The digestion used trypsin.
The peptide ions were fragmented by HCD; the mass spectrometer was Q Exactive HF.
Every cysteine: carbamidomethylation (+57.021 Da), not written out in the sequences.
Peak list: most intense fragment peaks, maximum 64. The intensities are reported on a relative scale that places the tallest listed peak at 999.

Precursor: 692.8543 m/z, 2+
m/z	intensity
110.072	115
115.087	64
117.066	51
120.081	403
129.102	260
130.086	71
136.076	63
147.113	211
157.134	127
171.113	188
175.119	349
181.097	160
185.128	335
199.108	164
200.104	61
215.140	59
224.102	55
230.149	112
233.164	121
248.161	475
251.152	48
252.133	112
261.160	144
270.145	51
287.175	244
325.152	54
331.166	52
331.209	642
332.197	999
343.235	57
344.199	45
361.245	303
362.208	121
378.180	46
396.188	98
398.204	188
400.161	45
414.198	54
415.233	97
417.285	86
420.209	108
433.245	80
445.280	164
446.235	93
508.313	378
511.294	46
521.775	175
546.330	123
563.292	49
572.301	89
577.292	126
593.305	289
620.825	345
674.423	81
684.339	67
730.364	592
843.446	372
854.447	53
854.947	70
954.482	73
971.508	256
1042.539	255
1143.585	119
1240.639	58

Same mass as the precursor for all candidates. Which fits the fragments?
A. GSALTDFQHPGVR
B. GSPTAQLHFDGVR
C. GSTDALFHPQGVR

B

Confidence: very strong
Identified fragments: y3 at 331.209, y6 at 730.364, imm(F) at 120.081, y7 at 843.446, y1 at 175.119, y11++ at 620.825, y5 at 593.305, y8 at 971.508, y9 at 1042.539, int. PTAQ at 398.204, int. PT-CO at 171.113, y9++ at 521.775, int. PT at 199.108, int. PT-H2O at 181.097, y10 at 1143.585, imm(H) at 110.072, int. PTA-H2O at 252.133, b5-H2O at 396.188, y4 at 446.235, y10++ at 572.301, y8-NH3 at 954.482, precursor-NH3++ at 684.339, int. AQ at 200.104, y11 at 1240.639, b3-H2O at 224.102, b5 at 414.198, b4-H2O at 325.152, int. PTA at 270.145, a2 at 117.066, y10-H2O++ at 563.292, int. LH at 251.152, int. HFD at 400.161